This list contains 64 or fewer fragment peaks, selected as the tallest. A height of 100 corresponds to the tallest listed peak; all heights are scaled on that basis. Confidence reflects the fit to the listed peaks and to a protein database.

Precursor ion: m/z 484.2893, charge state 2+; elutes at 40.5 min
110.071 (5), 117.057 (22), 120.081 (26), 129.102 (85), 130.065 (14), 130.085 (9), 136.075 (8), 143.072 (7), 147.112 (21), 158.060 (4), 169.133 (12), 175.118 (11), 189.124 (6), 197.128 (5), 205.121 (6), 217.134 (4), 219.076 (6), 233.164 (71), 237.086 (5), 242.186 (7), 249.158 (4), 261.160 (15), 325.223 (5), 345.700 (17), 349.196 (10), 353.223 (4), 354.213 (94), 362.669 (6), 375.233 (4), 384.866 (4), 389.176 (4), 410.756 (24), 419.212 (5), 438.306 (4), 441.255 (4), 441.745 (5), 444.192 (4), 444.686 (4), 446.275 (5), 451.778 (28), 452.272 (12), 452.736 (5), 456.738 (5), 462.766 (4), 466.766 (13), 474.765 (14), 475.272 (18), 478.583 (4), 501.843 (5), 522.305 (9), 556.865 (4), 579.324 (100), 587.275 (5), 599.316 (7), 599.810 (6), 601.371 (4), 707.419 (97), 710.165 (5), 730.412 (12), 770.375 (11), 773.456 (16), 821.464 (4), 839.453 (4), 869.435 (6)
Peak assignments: {"y1": 175.118, "y3": 375.233, "y4": 522.305, "y5": 579.324, "y6": 707.419, "y6(2+)": 354.213, "y7(2+)": 410.756, "b2": 261.160, "b4": 446.275, "y6-NH3(2+)": 345.700, "a2": 233.164, "internal-IK": 242.186, "immonium F": 120.081}
Candidates:
- FIKGFISR (firm)
Modified residues: none
Calculated mass: 966.5651 Da
Precursor mass error: -1.1 ppm
Explained intensity: 50%
Bond coverage: 6 of 7
Neutral mass: 966.564 Da

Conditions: Sample conditions: run type: standard. The spectra were recorded with HCD fragmentation. Source: synthetic peptides.